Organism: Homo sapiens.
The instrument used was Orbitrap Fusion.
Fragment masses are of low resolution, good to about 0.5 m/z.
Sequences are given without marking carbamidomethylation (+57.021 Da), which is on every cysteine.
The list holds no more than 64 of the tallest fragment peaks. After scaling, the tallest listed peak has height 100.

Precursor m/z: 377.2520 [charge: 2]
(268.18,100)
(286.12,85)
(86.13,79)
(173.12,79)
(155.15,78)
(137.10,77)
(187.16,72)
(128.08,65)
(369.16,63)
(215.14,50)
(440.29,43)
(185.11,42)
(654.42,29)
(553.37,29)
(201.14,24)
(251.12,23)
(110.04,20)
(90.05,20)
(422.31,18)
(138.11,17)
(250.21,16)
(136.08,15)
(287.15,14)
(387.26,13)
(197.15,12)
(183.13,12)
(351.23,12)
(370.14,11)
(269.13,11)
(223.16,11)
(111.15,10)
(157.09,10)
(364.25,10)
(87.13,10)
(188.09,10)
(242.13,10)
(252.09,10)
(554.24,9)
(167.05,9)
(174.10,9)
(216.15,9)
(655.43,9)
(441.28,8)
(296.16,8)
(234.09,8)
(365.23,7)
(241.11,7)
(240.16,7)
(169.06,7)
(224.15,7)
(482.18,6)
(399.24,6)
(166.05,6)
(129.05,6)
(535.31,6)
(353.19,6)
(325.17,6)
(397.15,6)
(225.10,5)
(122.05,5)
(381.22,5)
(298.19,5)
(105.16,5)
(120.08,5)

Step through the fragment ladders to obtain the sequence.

In neutral form, the 2+ precursor at m/z 377.2520 has a mass of 752.489 Da.

y ions, from the C-terminus, starting at water plus a proton (19.018):
y? 155.15: +136.13 = a gap (residues unknown)
y? 268.18: +113.03 = L/I
y? 369.16: +100.98 = T
y? 440.29: +71.13 = A
y? 553.37: +113.08 = L/I
y? 654.42: +101.05 = T
Beyond the last y ion, up to the whole peptide (MH+): 99.08 = V

So far the sequence reads VTLATL{136.13}, with masses in place of the unread parts. Read L as L or I.

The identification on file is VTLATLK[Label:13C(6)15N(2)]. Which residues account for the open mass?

136.13 = K[Label:13C(6)15N(2)] (calculated 136.109)
The peptide's calculated mass is 752.489 Da.

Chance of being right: 0.99
Peak identities: 86.13 (Imm-L/I), 137.10 (y(1)-H2O), 155.15 (y(1)), 173.12 (a(2)), 183.13 (b(2)-H2O), 201.14 (b(2)), 250.21 (y(2)-H2O), 268.18 (y(2)), 286.12 (a(3)), 296.16 (b(3)-H2O), 351.23 (y(3)-H2O), 369.16 (y(3)), 370.14 (y(3) isotope), 422.31 (y(4)-H2O), 440.29 (y(4)), 441.28 (y(4) isotope), 535.31 (y(5)-H2O), 553.37 (y(5)), 554.24 (y(5) isotope), 654.42 (y(6)), 655.43 (y(6) isotope)